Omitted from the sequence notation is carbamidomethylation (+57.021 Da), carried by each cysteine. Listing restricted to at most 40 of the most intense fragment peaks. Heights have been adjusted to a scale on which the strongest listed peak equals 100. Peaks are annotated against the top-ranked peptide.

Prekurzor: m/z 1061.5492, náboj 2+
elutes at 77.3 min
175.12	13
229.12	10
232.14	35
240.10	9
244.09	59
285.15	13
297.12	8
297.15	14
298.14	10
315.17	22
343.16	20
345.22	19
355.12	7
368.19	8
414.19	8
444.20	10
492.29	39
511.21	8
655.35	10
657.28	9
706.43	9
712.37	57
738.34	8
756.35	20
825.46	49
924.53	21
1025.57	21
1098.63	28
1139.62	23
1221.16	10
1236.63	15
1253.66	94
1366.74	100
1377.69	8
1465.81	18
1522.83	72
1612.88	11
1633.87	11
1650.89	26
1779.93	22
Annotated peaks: [(175.12, "y1"), (232.14, "y2"), (345.22, "y3"), (492.29, "y4"), (655.35, "y5"), (712.37, "y6"), (825.46, "y7"), (924.53, "y8"), (1025.57, "y9"), (1139.62, "y10"), (1253.66, "y11"), (1366.74, "y12"), (1465.81, "y13"), (1522.83, "y14"), (1650.89, "y15"), (1779.93, "y16"), (244.09, "b3"), (343.16, "b4"), (657.28, "b7"), (756.35, "b8"), (1236.63, "y11-NH3"), (1633.87, "y15-NH3"), (738.34, "b8-H2O"), (315.17, "a4"), (229.12, "internal VE"), (285.15, "internal QGV"), (414.19, "internal VEQG")]
Match: GDAVEQGVINNTVLGYFIGR
Match probability: 0.99
Mods: none; Elemental formula: C94H148N26O30; Theoretical neutral mass: 2121.0855 Da; Mass error: -0.8 ppm; Explained intensity: 85%; Species: Homo sapiens; Observed mass: 2121.084 Da

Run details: Derived from Homo sapiens. Fragmentation | HCD.